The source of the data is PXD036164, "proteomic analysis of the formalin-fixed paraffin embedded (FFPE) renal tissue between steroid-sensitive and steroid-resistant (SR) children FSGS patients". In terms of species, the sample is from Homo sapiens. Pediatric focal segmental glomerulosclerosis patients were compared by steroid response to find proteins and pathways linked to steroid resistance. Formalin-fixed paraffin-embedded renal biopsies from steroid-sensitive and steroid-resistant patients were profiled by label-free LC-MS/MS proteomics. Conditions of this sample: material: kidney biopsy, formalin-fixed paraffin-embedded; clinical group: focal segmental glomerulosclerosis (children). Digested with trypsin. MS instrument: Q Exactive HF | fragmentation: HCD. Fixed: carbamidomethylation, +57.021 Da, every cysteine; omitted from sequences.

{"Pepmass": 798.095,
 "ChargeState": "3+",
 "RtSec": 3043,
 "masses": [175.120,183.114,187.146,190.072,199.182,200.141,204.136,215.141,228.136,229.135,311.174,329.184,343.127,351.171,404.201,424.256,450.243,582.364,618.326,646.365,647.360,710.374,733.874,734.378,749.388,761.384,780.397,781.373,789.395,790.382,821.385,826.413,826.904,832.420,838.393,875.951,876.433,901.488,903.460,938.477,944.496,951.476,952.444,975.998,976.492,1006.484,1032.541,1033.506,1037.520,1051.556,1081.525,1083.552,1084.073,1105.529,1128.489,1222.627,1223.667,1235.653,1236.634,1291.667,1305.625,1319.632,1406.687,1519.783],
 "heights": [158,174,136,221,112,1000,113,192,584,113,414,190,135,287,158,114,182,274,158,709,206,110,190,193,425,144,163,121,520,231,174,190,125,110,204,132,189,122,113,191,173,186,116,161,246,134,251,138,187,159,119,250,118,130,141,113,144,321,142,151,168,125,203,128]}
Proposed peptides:
1. NITLSLVANPSHLEAADPVVM(ox)GK, probability 0.99
Modifications: oxidation on M21
Intensity explained: 42%
Bonds covered: 13 of 22
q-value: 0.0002
Measured neutral mass: 2391.263 Da
Order taken from the database: N1-I2, S5-L6, A8-N9, P10-E14, P18-V19, G22-K23
Peaks accounted for:
204.136: y(2)+
351.171: y(3)+
450.243: y(4)+
646.365: y(6)+
761.384: y(7)+
832.420: y(8)+
903.460: y(9)+
733.874: y(14)++
826.413: y(16)++
875.951: y(17)++
975.998: y(19)++
1032.541: y(20)++
228.136: b(2)+
329.184: b(3)+
582.364: y(6)-CH4SO+
311.174: b(3)-H2O+
424.256: b(4)-H2O+
200.141: a(2)+
734.378: y(14)++ 13C
976.492: y(19)++ 13C